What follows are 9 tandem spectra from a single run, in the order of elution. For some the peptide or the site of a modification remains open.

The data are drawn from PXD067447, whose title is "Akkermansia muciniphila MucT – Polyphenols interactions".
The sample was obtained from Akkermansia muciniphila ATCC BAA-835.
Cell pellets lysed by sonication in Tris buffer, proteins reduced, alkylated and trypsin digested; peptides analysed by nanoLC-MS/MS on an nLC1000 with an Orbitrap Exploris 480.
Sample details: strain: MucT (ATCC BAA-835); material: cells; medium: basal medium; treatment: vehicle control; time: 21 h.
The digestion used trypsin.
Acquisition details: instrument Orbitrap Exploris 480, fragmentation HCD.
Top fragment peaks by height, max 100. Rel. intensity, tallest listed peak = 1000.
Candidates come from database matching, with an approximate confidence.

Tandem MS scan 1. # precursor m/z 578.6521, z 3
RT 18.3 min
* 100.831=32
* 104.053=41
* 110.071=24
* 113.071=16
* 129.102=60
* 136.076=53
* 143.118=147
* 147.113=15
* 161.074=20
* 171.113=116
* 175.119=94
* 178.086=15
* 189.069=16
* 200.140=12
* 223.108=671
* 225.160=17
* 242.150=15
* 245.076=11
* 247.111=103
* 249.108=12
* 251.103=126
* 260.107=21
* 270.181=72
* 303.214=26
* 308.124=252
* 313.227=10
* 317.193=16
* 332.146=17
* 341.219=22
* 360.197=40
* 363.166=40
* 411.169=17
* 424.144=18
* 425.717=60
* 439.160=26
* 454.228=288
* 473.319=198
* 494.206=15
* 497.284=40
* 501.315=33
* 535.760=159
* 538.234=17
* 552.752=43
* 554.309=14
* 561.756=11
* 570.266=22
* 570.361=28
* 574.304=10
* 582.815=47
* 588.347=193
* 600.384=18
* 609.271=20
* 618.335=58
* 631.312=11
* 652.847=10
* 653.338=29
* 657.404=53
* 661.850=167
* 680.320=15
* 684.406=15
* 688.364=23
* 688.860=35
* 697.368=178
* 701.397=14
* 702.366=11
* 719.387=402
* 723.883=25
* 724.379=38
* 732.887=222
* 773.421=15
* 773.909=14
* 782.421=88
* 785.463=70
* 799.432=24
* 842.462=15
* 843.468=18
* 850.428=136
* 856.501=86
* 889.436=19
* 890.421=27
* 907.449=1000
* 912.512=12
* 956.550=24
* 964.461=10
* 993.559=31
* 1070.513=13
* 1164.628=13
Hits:
1) GIVAASAGNHAQGVALAAR, 0.99
Elemental formula: C73H124N26O23 | Precursor error: +0.7 ppm | Backbone bonds with an ion: 15 of 18 | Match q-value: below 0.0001 | Order taken from the database: G1-I2, A15-L16
Peak labels:
- 732.887: y16²⁺
- 697.368: y15²⁺
- 661.850: y14²⁺
- 143.118: a2
- 171.113: b2
- 175.119: y1
- 782.421: y17²⁺
- 856.501: y9
- 270.181: b3
- 785.463: y8
- 618.335: y13²⁺
- 657.404: y7
- 582.815: y12²⁺
- 497.284: y10²⁺
- 724.379: y16-NH3²⁺
- 688.860: y15-NH3²⁺
- 501.315: y5
- 993.559: y10
- 653.338: y14-NH3²⁺
- 723.883: y16-H2O²⁺
- 110.071: imm(H)
- 688.364: y15-H2O²⁺
- 341.219: b4
- 600.384: y6
- 317.193: y3
- 242.150: int. VAA
- 773.421: y17-H2O²⁺
- 773.909: y17-NH3²⁺
- 554.309: y11²⁺
- 1164.628: y12
- 574.304: y12-NH3²⁺
Looks chimeric with: SYGMMDGIKR (2+), giving b2 251.103, y2 303.214, b3 308.124, y4 473.319, y5 588.347, y6 719.387, y7 850.428, y8 907.449, y9 1070.513

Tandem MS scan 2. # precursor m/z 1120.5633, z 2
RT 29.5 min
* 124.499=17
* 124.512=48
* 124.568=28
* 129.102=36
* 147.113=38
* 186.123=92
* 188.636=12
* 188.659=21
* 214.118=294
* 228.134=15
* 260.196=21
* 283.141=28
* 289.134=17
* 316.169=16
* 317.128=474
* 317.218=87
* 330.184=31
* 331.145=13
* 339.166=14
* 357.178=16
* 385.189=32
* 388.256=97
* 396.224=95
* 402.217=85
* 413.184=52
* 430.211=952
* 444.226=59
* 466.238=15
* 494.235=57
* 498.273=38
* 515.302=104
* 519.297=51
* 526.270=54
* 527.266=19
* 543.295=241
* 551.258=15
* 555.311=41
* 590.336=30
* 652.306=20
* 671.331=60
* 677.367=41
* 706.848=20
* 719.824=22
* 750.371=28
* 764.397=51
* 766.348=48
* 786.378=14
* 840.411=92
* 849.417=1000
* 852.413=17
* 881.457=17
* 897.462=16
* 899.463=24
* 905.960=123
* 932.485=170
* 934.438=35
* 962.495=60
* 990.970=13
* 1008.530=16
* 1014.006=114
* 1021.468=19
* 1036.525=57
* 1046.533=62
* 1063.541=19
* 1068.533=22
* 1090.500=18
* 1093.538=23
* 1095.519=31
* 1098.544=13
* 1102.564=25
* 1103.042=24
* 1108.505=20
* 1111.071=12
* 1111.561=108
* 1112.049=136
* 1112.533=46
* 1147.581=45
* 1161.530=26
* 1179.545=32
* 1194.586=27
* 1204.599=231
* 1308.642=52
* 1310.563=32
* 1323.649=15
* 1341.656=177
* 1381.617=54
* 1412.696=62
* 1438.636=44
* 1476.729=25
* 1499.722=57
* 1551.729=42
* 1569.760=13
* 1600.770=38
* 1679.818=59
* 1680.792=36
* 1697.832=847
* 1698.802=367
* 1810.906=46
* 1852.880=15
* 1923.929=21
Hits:
1) NVCLIPTSAHGTNPASSAMAGLK, 0.99
Elemental formula: C94H158N28O31S2 | Precursor error: +1.4 ppm | Backbone bonds with an ion: 21 of 22 | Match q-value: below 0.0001 | Order taken from the database: P14-A15
Peak labels:
- 849.417: y18²⁺
- 430.211: b4
- 1697.832: y18
- 317.128: b3
- 214.118: b2
- 543.295: b5
- 1204.599: y13
- 1341.656: y14
- 932.485: y10
- 1112.049: precursor-NH3²⁺
- 905.960: y19²⁺
- 1014.006: y21²⁺
- 1111.561: precursor-H2O²⁺
- 515.302: a5
- 388.256: y4
- 840.411: y18-H2O²⁺
- 186.123: a2
- 317.218: y3
- 402.217: a4
- 1046.533: y11
- 1412.696: y15
- 962.495: y20²⁺
- 671.331: y14²⁺
- 1679.818: y18-H2O
- 1499.722: y16
- 494.235: int. PTSAH
- 1036.525: b10
- 526.270: b5-NH3
- 413.184: b4-NH3
- 1308.642: b13
- 519.297: y5
- 764.397: y8
- 1810.906: y19
- 1147.581: y12
- 677.367: y7
- 147.113: y1
- 1600.770: y17
- 1680.792: y18-NH3
- 129.102: y1-H2O
- 330.184: int. CLI
- 590.336: y6
- 283.141: int. NPA
- 750.371: y16²⁺
- 1194.586: b12
- 1476.729: b15
- 899.463: b9
- 1093.538: b11
- 260.196: y2
- 1923.929: b20
- 706.848: y15²⁺
- 1063.541: y22²⁺
- 881.457: b9-H2O
- 852.413: b18-H2O²⁺
- 289.134: a3
- 1008.530: a10
- 316.169: int. VCL
- 357.178: int. PTSA
- 551.258: int. PTSAHG
- 1852.880: b19
- 1323.649: y14-H2O
- 990.970: b21²⁺
- 331.145: int. AMAG

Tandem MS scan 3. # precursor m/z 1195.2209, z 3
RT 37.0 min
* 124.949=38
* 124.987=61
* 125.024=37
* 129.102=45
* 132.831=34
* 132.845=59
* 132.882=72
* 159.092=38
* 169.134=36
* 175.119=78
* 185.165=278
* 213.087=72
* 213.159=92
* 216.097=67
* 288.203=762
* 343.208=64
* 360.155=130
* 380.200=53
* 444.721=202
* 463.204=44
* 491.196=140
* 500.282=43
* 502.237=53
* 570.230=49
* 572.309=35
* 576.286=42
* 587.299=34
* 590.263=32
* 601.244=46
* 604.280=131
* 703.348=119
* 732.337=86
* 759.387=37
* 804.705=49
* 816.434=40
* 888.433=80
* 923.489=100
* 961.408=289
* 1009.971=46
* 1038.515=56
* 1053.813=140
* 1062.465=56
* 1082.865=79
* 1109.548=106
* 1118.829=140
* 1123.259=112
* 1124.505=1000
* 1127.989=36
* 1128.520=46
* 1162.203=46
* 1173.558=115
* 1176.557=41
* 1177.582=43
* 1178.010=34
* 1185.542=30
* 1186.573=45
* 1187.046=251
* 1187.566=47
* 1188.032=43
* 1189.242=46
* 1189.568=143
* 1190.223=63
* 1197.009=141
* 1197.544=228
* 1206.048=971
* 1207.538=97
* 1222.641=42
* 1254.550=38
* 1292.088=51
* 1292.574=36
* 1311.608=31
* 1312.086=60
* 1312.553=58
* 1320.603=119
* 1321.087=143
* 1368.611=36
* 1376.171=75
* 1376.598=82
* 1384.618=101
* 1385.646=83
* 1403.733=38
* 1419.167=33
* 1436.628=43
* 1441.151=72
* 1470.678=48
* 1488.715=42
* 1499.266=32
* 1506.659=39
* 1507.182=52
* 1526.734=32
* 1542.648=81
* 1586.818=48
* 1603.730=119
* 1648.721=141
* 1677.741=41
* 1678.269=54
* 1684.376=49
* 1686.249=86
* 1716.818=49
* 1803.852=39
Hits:
1) VIPDFMIQGGDPTGTGMGGPGYRFEDECRPDLR, 0.90
Elemental formula: C154H235N43O50S3 | Precursor error: +2.2 ppm | Backbone bonds with an ion: 11 of 32 | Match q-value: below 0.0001 | Order taken from the database: V1-I2, P3-F5, Q8-D11, P12-E25, C28-R29, P30-D31
Peak labels:
- 1124.505: y31³⁺
- 1206.048: y22²⁺
- 288.203: y2
- 185.165: a2
- 1197.544: y22-NH3²⁺
- 444.721: y7²⁺
- 1648.721: b31²⁺
- 491.196: int. PDFM
- 604.280: int. PDFMI
- 360.155: int. PDF
- 703.348: b6
- 1173.558: b11
- 1384.618: y26²⁺
- 213.159: b2
- 732.337: int. PDFMIQ
- 1686.249: y31²⁺
- 888.433: y7
- 175.119: y1
- 1441.151: y27²⁺
- 216.097: int. GTG
- 380.200: y6²⁺
- 502.237: y8²⁺
- 500.282: y4
- 1677.741: y31-NH3²⁺
- 816.434: b7
- 1506.659: y28²⁺
- 1254.550: y23-H2O²⁺
- 759.387: y6
- 572.309: b5

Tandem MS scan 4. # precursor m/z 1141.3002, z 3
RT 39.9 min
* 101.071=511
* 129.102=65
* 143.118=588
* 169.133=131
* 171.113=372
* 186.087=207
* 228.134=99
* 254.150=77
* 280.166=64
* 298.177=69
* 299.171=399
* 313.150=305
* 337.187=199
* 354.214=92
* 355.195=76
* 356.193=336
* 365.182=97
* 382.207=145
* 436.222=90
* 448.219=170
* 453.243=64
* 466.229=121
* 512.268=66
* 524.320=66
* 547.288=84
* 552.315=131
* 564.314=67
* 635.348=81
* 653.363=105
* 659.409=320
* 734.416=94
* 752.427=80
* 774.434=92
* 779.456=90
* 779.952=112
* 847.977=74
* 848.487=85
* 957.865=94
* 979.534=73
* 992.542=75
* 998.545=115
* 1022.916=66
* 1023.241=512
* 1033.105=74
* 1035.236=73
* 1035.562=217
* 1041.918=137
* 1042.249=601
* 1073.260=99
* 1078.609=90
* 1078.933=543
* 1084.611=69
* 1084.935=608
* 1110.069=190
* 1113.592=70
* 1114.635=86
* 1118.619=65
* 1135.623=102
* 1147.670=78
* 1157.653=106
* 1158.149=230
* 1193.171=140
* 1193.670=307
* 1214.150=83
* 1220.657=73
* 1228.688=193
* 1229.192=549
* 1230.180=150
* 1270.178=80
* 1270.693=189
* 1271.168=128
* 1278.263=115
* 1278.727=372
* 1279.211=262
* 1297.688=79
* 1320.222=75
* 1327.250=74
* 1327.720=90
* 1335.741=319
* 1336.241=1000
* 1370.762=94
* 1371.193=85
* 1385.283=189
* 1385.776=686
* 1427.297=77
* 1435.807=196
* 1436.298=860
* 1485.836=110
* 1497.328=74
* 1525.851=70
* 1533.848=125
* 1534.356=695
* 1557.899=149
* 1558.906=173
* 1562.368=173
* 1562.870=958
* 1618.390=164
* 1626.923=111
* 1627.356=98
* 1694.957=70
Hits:
1) AVQGPVTVDVAASYLQKHPNAKFLLDKGAASLL, 0.90
Elemental formula: C156H253N41O45 | Precursor error: +0.5 ppm | Backbone bonds with an ion: 15 of 32 | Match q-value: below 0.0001 | Order taken from the database: A1-V2, D9-V10, S13-K17, P19-K22, F23-L25, K27-L33
Peak labels:
- 143.118: a2
- 1229.192: y23²⁺ isotope
- 101.071: imm(Q)
- 299.171: b3
- 171.113: b2
- 356.193: b4
- 659.409: y7
- 1335.741: y25²⁺
- 1193.670: y22²⁺ isotope
- 1158.149: y21²⁺ isotope
- 1435.807: y27²⁺
- 1228.688: y23²⁺
- 1385.283: y26²⁺
- 1558.906: y15 isotope
- 1562.368: y30²⁺
- 1557.899: y15
- 382.207: int. VQGP
- 1193.171: y22²⁺
- 1041.918: y30³⁺
- 552.315: b6
- 1533.848: y29²⁺
- 779.952: y15²⁺ isotope
- 1157.653: y21²⁺
- 653.363: b7
- 1135.623: precursor-NH3³⁺
- 734.416: b8-H2O
- 774.434: y8
- 436.222: b5-NH3
- 779.456: y15²⁺
- 635.348: b7-H2O
- 752.427: b8
- 1147.670: y11
- 254.150: int. GPV
- 1427.297: y27-NH3²⁺
- 355.195: int. GPVT
- 847.977: y16²⁺
- 1694.957: y16
- 298.177: int. PVT
- 524.320: a6
- 453.243: b5
- 280.166: int. PVT-H2O

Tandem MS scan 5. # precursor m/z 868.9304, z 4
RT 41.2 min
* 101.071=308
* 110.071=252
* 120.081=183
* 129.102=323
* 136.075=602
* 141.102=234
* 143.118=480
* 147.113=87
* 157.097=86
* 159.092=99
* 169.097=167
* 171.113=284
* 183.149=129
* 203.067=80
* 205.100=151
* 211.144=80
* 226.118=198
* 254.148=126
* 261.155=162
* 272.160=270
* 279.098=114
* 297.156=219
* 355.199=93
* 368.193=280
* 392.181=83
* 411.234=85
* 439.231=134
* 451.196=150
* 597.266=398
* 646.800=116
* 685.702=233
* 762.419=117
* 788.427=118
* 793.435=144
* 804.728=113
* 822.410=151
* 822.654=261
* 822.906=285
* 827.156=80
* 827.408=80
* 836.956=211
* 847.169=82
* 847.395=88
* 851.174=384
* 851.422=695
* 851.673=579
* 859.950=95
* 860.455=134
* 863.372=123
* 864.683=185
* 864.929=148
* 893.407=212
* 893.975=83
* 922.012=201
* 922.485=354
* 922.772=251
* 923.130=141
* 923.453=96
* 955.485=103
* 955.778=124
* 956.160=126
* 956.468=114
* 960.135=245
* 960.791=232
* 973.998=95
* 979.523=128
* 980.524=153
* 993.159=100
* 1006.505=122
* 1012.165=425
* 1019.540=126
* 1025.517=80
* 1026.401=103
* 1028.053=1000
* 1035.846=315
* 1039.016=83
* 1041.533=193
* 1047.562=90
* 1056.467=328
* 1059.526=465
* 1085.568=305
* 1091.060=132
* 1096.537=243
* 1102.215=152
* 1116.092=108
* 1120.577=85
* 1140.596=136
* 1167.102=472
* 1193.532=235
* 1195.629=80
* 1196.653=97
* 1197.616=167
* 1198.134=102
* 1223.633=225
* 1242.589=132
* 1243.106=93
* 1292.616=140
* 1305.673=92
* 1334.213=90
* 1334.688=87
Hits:
1) APQAAGVIHTDFERGFIAAEVVHYDDLVSCGGK, 0.90
Elemental formula: C154H234N42O48S | Precursor error: +1.3 ppm | Backbone bonds with an ion: 16 of 32 | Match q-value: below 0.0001 | Order taken from the database: I8-D11, F12-E20, D25-V28, S29-C30
Peak labels:
- 851.422: y32⁴⁺ isotope
- 136.075: imm(Y)
- 851.673: y32⁴⁺ 2nd isotope
- 1059.526: y30³⁺
- 1012.165: y28³⁺
- 597.266: y11²⁺
- 851.174: y32⁴⁺
- 1056.467: y10
- 129.102: y1-H2O
- 1035.846: y29³⁺
- 101.071: imm(Q)
- 368.193: b4
- 110.071: imm(H)
- 960.135: y26³⁺
- 1193.532: y11
- 141.102: a2
- 297.156: b3
- 893.407: y9
- 1041.533: b20²⁺
- 864.683: precursor-NH3⁴⁺
- 120.081: imm(F)
- 169.097: b2
- 261.155: y3
- 1102.215: y31³⁺
- 451.196: y5
- 864.929: precursor-NH3⁴⁺ isotope
- 1292.616: y12
- 1140.596: b22²⁺
- 439.231: b5
- 1091.060: b21²⁺
- 646.800: y12²⁺
- 804.728: y22³⁺
- 993.159: y27³⁺
- 147.113: y1
- 411.234: a5

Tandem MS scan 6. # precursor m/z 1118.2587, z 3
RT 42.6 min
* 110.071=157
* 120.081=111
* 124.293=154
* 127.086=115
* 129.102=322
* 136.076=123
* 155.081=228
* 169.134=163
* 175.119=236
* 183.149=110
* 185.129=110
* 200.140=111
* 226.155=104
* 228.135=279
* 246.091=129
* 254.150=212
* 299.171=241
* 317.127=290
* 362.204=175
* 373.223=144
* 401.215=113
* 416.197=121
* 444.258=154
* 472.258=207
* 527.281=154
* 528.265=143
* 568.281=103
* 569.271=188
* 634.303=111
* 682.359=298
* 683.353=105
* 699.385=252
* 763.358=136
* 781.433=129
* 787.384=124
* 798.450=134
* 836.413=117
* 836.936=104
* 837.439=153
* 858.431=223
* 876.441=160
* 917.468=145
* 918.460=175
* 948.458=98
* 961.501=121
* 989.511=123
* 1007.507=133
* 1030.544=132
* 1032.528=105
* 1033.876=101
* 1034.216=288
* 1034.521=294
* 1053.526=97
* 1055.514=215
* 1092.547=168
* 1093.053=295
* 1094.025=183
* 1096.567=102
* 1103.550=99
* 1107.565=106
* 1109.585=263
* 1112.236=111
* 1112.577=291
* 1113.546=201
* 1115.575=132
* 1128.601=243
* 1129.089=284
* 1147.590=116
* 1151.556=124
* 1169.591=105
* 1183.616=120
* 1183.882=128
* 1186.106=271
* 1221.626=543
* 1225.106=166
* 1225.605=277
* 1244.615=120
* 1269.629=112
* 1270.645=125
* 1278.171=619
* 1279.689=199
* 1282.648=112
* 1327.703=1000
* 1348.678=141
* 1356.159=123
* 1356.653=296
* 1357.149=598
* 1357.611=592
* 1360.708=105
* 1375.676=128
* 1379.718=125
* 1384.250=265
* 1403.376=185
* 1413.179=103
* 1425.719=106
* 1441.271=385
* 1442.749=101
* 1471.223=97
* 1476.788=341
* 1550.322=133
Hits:
1) GPVFANIVLADEINRAPAKTQSALLEAMQER, 0.99
Elemental formula: C146H242N42O46S | Precursor error: -2.0 ppm | Backbone bonds with an ion: 16 of 30 | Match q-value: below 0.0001 | Order taken from the database: G1-P2, E12-A16, P17-Q21, S22-A23, L25-E26, A27-E30
Peak labels:
- 1327.703: y24²⁺
- 1278.171: y23²⁺
- 1221.626: y22²⁺
- 1441.271: y26²⁺
- 1476.788: y27²⁺
- 682.359: b7-NH3
- 1112.577: precursor-NH3³⁺
- 1186.106: y21²⁺
- 1384.250: y25²⁺
- 699.385: b7
- 1128.601: y20²⁺
- 299.171: int. ANI
- 175.119: y1
- 155.081: b2
- 858.431: y7-H2O
- 254.150: b3
- 472.258: b5
- 569.271: b6-NH3
- 876.441: y7
- 837.439: y15²⁺ isotope
- 373.223: a4
- 798.450: b8
- 1550.322: y28²⁺
- 781.433: b8-NH3
- 989.511: y8
- 1147.590: y10
- 127.086: a2
- 401.215: b4
- 634.303: y5
- 120.081: imm(F)
- 836.936: y15²⁺
- 226.155: a3
- 568.281: b6-H2O

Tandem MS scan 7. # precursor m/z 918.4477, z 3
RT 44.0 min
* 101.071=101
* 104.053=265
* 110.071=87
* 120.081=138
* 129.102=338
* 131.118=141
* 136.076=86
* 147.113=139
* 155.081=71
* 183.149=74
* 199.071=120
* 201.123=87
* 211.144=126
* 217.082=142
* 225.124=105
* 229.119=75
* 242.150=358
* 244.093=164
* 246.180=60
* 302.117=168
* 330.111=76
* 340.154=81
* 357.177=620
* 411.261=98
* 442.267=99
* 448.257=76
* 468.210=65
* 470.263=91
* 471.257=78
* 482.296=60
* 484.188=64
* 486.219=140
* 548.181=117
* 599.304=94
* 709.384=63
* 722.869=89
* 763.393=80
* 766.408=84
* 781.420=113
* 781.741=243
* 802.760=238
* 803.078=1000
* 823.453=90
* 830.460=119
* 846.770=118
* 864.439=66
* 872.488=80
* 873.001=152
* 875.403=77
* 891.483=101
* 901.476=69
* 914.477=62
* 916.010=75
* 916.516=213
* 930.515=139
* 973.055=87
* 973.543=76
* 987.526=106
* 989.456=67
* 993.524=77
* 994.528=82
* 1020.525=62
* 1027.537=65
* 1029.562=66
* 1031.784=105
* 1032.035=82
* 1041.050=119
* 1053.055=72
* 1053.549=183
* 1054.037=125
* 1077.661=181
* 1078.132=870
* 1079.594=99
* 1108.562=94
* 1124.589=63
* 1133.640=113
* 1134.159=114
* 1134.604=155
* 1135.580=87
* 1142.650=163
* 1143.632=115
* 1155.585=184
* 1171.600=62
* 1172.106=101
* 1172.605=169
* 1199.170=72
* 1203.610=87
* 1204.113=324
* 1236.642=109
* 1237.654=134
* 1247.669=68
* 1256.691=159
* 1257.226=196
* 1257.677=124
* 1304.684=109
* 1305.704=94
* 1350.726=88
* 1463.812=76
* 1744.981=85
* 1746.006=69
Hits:
1) ESMPGM[Oxidation]MDTILNLGLNEKSVEAMVK, 0.70
2) ESMPGMM[Oxidation]DTILNLGLNEKSVEAMVK, 0.20
Too few site-determining ions to place the modification firmly.
Peak labels (first sequence):
- 129.102: y1-H2O
- 104.053: imm(M)
- 1172.605: y22-CH4SO²⁺ 2nd isotope
- 1134.604: y10
- 217.082: b2
- 147.113: y1
- 199.071: b2-H2O
- 1304.684: y12
- 987.526: y18²⁺
- 1172.106: y22-CH4SO²⁺ isotope
- 891.483: y8
- 1203.610: y22²⁺
- 766.408: y14²⁺
- 763.393: y7
- 448.257: y4
- 330.111: b3-H2O
- 1053.055: y19²⁺
- 1247.669: y11
- 484.188: b5-H2O
- 709.384: y13²⁺
- 1020.525: y9
- 1171.600: y22-CH4SO²⁺
- 246.180: y2
Looks chimeric with: IQDIEPLISPAILIKDYPATTEIAK (3+), giving b2 242.150, b3 357.177, b5 599.304, y8 830.460, y9 993.524, y11 1236.642

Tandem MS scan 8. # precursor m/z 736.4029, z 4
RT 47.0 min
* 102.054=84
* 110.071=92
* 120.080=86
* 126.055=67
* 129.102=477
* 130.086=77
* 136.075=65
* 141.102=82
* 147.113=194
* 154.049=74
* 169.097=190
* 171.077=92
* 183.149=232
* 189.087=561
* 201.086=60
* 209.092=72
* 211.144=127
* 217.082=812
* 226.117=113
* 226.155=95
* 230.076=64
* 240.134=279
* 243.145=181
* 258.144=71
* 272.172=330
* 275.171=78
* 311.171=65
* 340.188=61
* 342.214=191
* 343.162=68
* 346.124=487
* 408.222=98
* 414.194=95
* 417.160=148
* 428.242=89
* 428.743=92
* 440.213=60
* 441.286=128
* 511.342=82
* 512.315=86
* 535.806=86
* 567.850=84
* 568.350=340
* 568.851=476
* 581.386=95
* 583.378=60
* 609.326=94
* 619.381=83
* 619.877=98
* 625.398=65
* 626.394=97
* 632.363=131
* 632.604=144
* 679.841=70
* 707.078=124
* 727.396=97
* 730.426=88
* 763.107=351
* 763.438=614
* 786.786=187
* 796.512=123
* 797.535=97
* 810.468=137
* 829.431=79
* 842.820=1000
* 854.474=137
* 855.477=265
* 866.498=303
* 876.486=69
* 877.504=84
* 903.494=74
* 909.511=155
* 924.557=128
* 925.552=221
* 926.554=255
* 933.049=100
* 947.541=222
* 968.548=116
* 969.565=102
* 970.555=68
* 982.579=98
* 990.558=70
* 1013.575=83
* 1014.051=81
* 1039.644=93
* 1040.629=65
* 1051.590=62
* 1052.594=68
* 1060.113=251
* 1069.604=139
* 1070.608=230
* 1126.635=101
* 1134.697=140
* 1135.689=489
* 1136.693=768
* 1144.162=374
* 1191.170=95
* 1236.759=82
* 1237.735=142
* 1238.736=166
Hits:
1) SEEAPAAPAPKPDDVVLLEQIRDILQK, 0.90
Elemental formula: C130H216N34O43 | Precursor error: +2.2 ppm | Backbone bonds with an ion: 10 of 26 | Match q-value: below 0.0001 | Order taken from the database: S1-E2, P8-A9, P10-K11, P12-L25
Peak labels:
- 842.820: y23³⁺
- 217.082: b2
- 763.438: y20³⁺ isotope
- 189.087: a2
- 346.124: b3
- 129.102: y1-H2O
- 1144.162: y20²⁺
- 763.107: y20³⁺
- 866.498: y24³⁺
- 240.134: int. APA
- 1060.113: y18²⁺
- 947.541: y16²⁺
- 147.113: y1
- 786.786: y21³⁺
- 1238.736: y10-H2O isotope
- 909.511: y25³⁺
- 417.160: b4
- 1237.735: y10-H2O
- 810.468: y22³⁺
- 707.078: y18³⁺
- 102.054: imm(E)
- 275.171: y2
- 130.086: y1-NH3
- 258.144: y2-NH3
- 311.171: int. APAA
- 1051.590: y18-NH3²⁺

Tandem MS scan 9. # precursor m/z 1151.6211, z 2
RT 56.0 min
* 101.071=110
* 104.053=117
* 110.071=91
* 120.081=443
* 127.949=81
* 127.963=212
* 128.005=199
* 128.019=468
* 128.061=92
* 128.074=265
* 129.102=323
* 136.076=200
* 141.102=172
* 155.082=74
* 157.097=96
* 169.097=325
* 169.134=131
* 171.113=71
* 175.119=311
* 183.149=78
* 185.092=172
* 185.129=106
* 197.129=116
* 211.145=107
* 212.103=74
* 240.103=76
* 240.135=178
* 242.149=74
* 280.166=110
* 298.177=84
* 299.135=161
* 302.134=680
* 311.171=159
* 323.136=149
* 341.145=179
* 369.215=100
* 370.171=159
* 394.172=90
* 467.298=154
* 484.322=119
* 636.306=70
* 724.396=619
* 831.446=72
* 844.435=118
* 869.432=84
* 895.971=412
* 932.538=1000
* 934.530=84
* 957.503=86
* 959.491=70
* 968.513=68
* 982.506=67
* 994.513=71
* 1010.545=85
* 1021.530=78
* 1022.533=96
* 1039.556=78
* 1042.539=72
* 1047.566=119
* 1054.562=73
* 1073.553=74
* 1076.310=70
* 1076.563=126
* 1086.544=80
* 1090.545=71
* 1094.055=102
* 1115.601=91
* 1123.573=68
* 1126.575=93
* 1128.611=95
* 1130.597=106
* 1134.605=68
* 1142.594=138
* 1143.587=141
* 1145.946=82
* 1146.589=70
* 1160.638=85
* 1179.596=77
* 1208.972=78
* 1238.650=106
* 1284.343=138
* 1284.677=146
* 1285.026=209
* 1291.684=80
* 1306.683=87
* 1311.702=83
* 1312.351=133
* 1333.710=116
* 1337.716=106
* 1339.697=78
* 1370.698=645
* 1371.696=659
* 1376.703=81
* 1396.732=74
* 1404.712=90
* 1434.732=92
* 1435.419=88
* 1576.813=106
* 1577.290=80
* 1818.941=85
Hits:
1) ALVLDEVDRMLDMGFLPIVR, 0.99
Elemental formula: C103H172N26O29S2 | Precursor error: +2.2 ppm | Backbone bonds with an ion: 10 of 19 | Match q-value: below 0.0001 | Order taken from the database: A1-L2, V3-D5, V7-D8, M13-L16, P17-V19
Peak labels:
- 932.538: y8
- 1371.696: b12 isotope
- 1370.698: b12
- 724.396: y12²⁺
- 120.081: imm(F)
- 895.971: y15²⁺
- 175.119: y1
- 467.298: y4-NH3
- 1142.594: b10
- 484.322: y4
- 1047.566: y9
- 104.053: imm(M)
- 1238.650: b11-NH3
- 185.129: b2
- 1818.941: b16
- 1160.638: y10
- 1291.684: y11
- 831.446: y14²⁺
- 994.513: b9-NH3